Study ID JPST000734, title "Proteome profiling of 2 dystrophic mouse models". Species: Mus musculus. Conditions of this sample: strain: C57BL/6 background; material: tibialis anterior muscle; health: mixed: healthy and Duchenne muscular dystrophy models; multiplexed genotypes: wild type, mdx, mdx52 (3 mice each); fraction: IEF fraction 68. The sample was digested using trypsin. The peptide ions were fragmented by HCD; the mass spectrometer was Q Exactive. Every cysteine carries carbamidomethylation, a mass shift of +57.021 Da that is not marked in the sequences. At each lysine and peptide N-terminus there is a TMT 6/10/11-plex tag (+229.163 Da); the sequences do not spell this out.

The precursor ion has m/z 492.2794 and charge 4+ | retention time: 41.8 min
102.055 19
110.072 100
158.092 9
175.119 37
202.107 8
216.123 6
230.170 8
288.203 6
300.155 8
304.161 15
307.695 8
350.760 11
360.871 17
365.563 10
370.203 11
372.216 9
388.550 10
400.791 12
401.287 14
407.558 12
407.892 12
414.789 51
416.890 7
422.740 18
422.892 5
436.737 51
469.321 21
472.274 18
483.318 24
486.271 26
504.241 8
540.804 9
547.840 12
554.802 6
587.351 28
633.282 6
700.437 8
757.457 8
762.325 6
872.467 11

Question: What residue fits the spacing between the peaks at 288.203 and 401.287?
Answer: Peak-to-peak difference 113.084; matches leucine or isoleucine (L/I), residue mass 113.084.

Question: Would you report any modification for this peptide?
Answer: No.

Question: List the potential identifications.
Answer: LRDEEVHTGLGELLR
Assignment confidence: 0.99
Could also be: none close

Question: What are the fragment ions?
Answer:
175.119,y1 +R
288.203,y2 +L
401.287,y3 +L
587.351,y5 +GE
700.437,y6 +L
757.457,y7 +G
307.695,b3^2 +LRD
372.216,b4^2 +E
872.467,b5 +E
436.737,b5^2
486.271,b6^2 +V
554.802,b7^2 +H
370.203,b7^3
422.892,b9^3 +TG
158.092,y1-17
300.155,LGE internal
102.055,E immonium
110.072,H immonium
230.170,whole tag

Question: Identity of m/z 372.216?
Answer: The identity of the m/z 372.216 peak is b4^2: the first 4 residues (LRDE), charge 2+.

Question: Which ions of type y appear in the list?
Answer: y1, y2, y3, y5, y6 and y7.

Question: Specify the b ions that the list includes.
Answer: b3, b4, b5, b6, b7 and b9.

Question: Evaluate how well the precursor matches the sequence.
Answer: The m/z should be 492.2784 in theory, so the error is +2.0 ppm.